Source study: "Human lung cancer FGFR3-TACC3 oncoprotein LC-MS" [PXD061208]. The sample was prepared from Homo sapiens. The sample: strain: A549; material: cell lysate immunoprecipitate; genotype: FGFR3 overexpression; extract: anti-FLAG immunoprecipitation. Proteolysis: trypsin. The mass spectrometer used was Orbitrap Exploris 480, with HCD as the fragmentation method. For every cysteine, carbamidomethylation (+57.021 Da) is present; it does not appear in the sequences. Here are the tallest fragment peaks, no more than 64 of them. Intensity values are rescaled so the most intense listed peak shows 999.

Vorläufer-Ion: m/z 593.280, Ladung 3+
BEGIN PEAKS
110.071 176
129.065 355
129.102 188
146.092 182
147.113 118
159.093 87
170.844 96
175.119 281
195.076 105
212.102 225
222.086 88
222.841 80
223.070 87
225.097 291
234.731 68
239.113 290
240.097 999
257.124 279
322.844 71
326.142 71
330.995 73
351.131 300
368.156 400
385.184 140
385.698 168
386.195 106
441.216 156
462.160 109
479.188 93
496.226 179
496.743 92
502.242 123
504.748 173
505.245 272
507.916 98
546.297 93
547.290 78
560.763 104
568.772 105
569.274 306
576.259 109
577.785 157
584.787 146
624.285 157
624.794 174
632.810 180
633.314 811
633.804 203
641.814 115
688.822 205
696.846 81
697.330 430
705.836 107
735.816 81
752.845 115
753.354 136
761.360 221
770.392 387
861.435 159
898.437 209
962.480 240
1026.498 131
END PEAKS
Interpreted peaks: 175.119 [y1 +R] | 546.297 [y4 +ENK] | 770.392 [y6 +HS] | 385.698 [y6²⁺] | 898.437 [y7 +Q] | 1026.498 [y8 +Q] | 577.785 [y9²⁺ +Q] | 641.814 [y10²⁺ +Q] | 705.836 [y11²⁺ +Q] | 240.097 [b2 +(-17.03)-QQ] | 368.156 [b3 +Q] | 753.354 [y6-NH3] | 441.216 [y7-NH3²⁺] | 504.748 [y8-H2O²⁺] | 505.245 [y8-NH3²⁺] | 568.772 [y9-H2O²⁺] | 569.274 [y9-NH3²⁺] | 632.810 [y10-H2O²⁺] | 696.846 [y11-H2O²⁺] | 697.330 [y11-NH3²⁺] | 761.360 [y12-NH3²⁺] | 222.086 [b2-H2O] | 223.070 [b2-NH3] | 351.131 [b3-NH3] | 479.188 [b4-NH3] | 212.102 [a2] | 225.097 [HS internal] | 257.124 [QQ internal] | 385.184 [QQQ internal] | 110.071 [imm(H)]
Putative IDs:
#1 (-17.03)-QQQQQQQQHSENKR (very high, 99%)
Molecular formula: C70H112N28O27
Monoisotopic mass: 1776.8252 Da
Explained intensity: 57%
Cleavages seen: 9 of 13
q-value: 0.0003
Precursor neutral mass: 1776.818 Da
Residues the ladder does not order: Q1-Q2, H9-S10, E11-K13